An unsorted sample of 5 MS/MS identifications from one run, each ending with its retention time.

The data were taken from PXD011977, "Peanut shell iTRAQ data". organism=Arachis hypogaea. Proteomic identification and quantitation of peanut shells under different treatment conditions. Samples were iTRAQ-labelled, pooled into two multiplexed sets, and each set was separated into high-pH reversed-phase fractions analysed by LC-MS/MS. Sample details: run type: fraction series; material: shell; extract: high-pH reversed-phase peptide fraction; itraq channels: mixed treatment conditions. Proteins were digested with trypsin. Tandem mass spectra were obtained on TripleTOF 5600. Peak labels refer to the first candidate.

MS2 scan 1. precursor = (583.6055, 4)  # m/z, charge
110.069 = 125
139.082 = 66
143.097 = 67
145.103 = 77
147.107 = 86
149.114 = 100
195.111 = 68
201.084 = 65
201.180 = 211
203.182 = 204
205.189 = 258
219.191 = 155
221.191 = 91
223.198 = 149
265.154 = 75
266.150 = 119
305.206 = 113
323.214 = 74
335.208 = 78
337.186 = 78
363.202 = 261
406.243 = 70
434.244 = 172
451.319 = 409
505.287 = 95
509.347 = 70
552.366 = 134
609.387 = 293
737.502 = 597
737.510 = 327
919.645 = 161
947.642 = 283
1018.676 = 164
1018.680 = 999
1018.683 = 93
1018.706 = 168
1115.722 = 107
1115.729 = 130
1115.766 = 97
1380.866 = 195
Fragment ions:
y(1): 451.319
b(1): 737.510
y(3): 609.387
b(3): 947.642
int APPP: 363.202
b(8): 1380.866
a(3): 919.645
y(2): 552.366
b(5): 1115.729
int APP: 266.150
b(4): 1018.683
int PPAA: 337.186
Sequence: [iTRAQ8plex]-K[iTRAQ8plex]PLAPPPAAAAEGTK[iTRAQ8plex] - 0.99
Recorded at 8.8 min

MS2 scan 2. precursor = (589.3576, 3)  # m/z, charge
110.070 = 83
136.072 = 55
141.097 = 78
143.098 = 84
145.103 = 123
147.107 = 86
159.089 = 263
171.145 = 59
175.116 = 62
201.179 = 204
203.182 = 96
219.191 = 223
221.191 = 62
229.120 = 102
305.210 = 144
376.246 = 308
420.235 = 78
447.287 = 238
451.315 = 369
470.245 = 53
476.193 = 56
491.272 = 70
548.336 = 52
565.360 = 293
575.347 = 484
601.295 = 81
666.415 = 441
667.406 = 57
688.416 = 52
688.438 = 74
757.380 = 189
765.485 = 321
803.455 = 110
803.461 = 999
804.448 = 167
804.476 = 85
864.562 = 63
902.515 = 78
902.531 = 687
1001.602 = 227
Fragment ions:
b(6): 902.531
b(3): 575.347
y(3): 666.415
y(1): 451.315
y(4): 765.485
b(1): 376.246
y(2): 565.360
b(2): 447.287
b(7): 1001.602
b(5): 803.455
int LD: 229.120
b(4): 688.438
y(5): 864.562
y(2)-NH3: 548.336
Sequence: [iTRAQ8plex]-AAQLDVVVTNK[iTRAQ8plex] - 0.99
Recorded at 20.0 min

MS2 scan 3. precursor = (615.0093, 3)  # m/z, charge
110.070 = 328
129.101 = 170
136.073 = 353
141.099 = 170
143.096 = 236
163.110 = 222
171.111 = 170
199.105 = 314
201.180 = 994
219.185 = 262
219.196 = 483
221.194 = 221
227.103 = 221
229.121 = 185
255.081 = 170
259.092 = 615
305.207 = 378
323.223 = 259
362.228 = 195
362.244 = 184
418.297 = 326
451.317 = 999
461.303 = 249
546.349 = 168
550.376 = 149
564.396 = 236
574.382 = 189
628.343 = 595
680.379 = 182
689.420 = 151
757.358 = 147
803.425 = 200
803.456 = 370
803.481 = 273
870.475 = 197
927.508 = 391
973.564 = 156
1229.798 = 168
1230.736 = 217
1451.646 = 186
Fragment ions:
y(5): 628.343
b(5): 803.456
b(2): 461.303
y(7): 870.475
b(1): 362.228
b(3): 574.382
b(7): 973.564
b(4): 689.420
Sequence: [iTRAQ8plex]-GVLDNIGIEPQVER - 0.99
Recorded at 29.7 min

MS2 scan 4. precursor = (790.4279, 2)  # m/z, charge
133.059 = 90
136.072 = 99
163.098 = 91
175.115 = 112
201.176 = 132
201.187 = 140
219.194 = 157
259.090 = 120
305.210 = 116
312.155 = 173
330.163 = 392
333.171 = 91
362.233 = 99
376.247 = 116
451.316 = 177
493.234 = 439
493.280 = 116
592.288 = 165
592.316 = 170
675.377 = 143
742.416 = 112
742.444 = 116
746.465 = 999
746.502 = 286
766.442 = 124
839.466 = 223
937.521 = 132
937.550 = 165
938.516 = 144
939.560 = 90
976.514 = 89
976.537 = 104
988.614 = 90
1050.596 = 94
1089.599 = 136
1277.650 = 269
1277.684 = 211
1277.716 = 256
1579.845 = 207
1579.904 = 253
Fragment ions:
y(4): 746.465
b(4): 493.234
b(3): 330.163
y(1): 451.316
b(3)-H2O: 312.155
b(5): 592.288
cleaved tag: 305.210
y(6): 988.614
Sequence: [Acetyl]-STVYVLEPPTK[iTRAQ8plex] - 0.99
Recorded at 28.9 min

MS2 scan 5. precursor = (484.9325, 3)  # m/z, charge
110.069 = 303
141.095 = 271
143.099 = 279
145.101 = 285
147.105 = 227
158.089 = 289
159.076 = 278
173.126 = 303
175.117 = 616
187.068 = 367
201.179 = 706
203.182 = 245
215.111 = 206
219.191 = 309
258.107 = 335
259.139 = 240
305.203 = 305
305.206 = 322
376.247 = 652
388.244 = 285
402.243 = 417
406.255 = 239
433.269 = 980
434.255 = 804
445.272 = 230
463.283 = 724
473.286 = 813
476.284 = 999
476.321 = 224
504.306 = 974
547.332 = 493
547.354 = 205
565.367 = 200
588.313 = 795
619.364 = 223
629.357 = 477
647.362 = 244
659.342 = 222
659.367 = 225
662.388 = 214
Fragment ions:
y(5): 473.286
y(6): 588.313
b(2): 463.283
y(1): 175.117
b(4)-H2O: 629.357
y(4): 402.243
int ADA: 258.107
y(1)-NH3: 158.089
b(4): 647.362
b(1): 406.255
b(2)-H2O: 445.272
a(4): 619.364
y(7): 659.342
y(2)-NH3: 215.111
Sequence: [iTRAQ8plex]-TGPSFADAAVGR - 0.99
Recorded at 12.2 min